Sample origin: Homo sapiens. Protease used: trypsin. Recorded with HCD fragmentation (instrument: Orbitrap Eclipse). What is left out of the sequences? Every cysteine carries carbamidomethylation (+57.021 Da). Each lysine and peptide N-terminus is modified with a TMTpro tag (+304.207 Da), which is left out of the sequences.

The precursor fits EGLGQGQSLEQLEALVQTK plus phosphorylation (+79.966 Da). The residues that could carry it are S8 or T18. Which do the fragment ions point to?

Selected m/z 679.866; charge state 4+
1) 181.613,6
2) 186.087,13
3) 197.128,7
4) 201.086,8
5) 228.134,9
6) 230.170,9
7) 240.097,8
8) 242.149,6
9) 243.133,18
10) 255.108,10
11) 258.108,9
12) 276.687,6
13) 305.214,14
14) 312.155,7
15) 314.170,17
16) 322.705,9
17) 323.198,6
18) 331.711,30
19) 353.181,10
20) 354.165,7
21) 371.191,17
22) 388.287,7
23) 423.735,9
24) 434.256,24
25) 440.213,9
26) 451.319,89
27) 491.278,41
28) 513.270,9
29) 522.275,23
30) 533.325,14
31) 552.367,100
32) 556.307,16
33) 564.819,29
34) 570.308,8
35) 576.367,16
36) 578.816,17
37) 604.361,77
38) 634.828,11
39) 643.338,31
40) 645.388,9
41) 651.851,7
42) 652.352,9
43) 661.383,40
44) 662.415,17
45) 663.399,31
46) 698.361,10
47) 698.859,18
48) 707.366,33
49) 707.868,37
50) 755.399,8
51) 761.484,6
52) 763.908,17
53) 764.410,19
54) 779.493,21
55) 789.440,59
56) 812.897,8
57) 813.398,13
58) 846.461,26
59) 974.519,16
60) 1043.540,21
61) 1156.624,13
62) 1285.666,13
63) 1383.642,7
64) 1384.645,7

A modification at S8 accounts for y2 at 552.367, y4 at 779.493 and b10 at 1383.642, whereas one at T18 does not. The modification is placed on S8, which gives EGLGQGQS(+79.97)LEQLEALVQTK.

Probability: 0.99
Identified fragments: 186.087 = internal GQ, 201.086 = internal EA, 228.134 = internal VQ, 240.097 = internal EQ-H2O, 242.149 = internal QL, 243.133 = internal LE, 258.108 = internal EQ, 276.687 = y2^2+, 305.214 = cleaved tag, 314.170 = internal LEA, 331.711 = y3-H2O^2+, 353.181 = internal LEQ-H2O, 371.191 = internal LEQ, 434.256 = b1, 451.319 = y1, 491.278 = b2, 552.367 = y2, 576.367 = a3, 604.361 = b3, 661.383 = b4, 662.415 = y3-H2O, 663.399 = y3-NH3, 761.484 = y4-H2O, 779.493 = y4, 789.440 = b5, 846.461 = b6, 974.519 = b7, 1043.540 = b8-H3PO4, 1156.624 = b9-H3PO4, 1285.666 = b10-H3PO4, 1383.642 = b10, 1384.645 = b10 iso1